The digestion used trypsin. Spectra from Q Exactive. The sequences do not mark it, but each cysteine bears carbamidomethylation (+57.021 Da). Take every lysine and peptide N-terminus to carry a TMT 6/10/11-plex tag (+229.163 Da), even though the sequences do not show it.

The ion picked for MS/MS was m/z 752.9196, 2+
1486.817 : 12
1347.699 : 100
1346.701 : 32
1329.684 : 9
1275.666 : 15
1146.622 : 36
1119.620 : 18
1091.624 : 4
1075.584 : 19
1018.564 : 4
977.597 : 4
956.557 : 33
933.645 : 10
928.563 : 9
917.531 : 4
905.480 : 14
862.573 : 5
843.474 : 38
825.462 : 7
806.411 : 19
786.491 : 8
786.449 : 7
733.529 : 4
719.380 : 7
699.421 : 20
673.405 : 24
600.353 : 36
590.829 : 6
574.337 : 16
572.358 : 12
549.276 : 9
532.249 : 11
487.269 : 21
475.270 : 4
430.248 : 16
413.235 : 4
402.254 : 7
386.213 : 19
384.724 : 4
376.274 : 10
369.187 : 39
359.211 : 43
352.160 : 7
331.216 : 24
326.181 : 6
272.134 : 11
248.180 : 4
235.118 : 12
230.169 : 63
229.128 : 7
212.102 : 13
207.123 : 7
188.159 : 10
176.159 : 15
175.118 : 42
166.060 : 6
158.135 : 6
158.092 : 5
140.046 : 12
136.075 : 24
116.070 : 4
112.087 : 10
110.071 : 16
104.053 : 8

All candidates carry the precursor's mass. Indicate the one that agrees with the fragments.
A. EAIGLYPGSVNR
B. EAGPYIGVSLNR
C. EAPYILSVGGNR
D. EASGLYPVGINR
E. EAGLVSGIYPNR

E, peptide EAGLVSGIYPNR. Matching the b and y ions to the spectrum gives 8 for A, 8 for B, 5 for C, 6 for D and 18 for E.

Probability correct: 0.99
Peak labels: 230.169 = tag ion, 359.211 = b1, 175.118 = y1, 369.187 = y3-NH3, 843.474 = b7, 600.353 = b4, 1146.622 = y11, 956.557 = b8, 331.216 = a1, 136.075 = immonium Y, 487.269 = b3, 699.421 = b5, 386.213 = y3, 1075.584 = y10, 806.411 = y7, 1119.620 = b9, 430.248 = b2, 905.480 = y8, 212.102 = internal-PN, 572.358 = a4, 272.134 = y2-NH3, 532.249 = y4-NH3, 112.087 = immonium R-NH3, 549.276 = y4, 928.563 = a8, 719.380 = y6, 825.462 = b7-H2O, 402.254 = a2, 786.449 = b6, 158.092 = y1-NH3, 1018.564 = y9, 1091.624 = a9